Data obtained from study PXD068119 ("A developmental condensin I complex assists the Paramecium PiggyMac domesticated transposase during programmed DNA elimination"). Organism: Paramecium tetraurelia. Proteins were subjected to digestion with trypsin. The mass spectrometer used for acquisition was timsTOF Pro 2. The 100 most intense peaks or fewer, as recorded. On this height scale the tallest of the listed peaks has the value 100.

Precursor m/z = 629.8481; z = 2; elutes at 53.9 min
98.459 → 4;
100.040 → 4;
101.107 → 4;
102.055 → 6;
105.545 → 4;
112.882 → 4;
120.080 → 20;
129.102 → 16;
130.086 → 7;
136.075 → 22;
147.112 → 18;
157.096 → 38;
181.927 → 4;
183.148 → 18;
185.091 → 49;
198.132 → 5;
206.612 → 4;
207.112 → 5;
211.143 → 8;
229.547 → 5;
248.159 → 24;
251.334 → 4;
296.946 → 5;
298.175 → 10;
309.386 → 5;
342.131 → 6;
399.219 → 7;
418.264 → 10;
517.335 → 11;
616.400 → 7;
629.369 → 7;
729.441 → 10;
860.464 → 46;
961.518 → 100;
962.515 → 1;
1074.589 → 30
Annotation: 147.112 [y1 +K] | 248.159 [y2 +T] | 418.264 [y4 +GI] | 517.335 [y5 +V] | 616.400 [y6 +V] | 860.464 [y8 +DE] | 961.518 [y9 +T] | 1074.589 [y10 +L] | 185.091 [b2 +SP] | 298.175 [b3 +L] | 399.219 [b4 +T] | 129.102 [y1-H2O] | 130.086 [y1-NH3] | 157.096 [a2] | 183.148 [int. PL-CO] | 211.143 [int. PL] | 101.107 [K immonium] | 102.055 [E immonium] | 962.515 [y9+i]
Putative peptide: SPLTDEVVGITK (99%)
Calculated monoisotopic mass: 1257.6816 Da
Precursor error: +0.0 ppm
Cleavages seen: 8 of 11
Observed mass: 1257.682 Da
Order not fixed by the main ion series: S1-P2, D5-E6, G9-I10